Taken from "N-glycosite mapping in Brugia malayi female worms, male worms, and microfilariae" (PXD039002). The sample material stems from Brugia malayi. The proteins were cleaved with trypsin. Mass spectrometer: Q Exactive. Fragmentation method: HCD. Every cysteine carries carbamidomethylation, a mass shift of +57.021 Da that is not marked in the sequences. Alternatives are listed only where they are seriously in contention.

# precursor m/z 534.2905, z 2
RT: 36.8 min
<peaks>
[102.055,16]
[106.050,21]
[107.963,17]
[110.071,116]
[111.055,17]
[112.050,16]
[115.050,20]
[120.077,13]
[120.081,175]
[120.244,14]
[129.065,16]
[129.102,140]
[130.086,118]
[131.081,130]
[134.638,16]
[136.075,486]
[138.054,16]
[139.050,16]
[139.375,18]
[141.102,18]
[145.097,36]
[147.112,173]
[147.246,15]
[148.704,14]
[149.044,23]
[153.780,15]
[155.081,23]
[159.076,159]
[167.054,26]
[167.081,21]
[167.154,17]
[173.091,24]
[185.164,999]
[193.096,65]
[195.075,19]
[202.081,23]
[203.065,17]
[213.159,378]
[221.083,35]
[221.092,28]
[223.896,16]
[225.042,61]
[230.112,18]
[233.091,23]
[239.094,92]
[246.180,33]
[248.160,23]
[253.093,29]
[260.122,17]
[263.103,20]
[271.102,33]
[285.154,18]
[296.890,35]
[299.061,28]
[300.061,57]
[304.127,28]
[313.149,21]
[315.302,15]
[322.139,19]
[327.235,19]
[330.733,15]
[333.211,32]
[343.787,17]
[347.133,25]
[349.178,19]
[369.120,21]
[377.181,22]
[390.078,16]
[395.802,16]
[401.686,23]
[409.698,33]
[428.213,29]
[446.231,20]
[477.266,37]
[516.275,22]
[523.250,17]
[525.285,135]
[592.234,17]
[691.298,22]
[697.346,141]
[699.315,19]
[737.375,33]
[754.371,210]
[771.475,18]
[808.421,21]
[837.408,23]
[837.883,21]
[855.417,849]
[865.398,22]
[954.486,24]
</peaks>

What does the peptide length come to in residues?
Peptide length = 11 residues.

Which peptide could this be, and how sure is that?
LVTGYGGSSVK
Estimated confidence: 0.99
Close rivals: none found

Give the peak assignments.
115.050 -> internal-GG, 129.102 -> y1-H2O, 130.086 -> y1-NH3, 131.081 -> internal-TG-CO, 136.075 -> Imm-Y, 147.112 -> y1, 159.076 -> internal-TG, 185.164 -> a2, 193.096 -> internal-GY-CO, 202.081 -> internal-GGS, 213.159 -> b2, 221.092 -> internal-GY, 246.180 -> y2, 304.127 -> internal-TGY-H2O, 322.139 -> internal-TGY, 333.211 -> y3, 349.178 -> y7 2+, 428.213 -> y9 2+, 477.266 -> y5, 516.275 -> b5-H2O, 525.285 -> precursor-H2O 2+, 697.346 -> y7, 754.371 -> y8, 837.408 -> y9-H2O, 855.417 -> y9, 954.486 -> y10

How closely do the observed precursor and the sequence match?
The calculated m/z equals 534.2902; accordingly, the error equals +0.5 ppm.

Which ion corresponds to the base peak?
The peak at m/z 185.164 is a2: the first 2 residues (LV), charge 1+, minus CO.

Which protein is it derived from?
TEP1-F (Bma-tep-1, A0A4E9FF11), residues 339 to 349 (other genes whose proteins hold it: 1).

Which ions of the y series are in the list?
y1, y2, y3, y5, y7, y8, y9 and y10.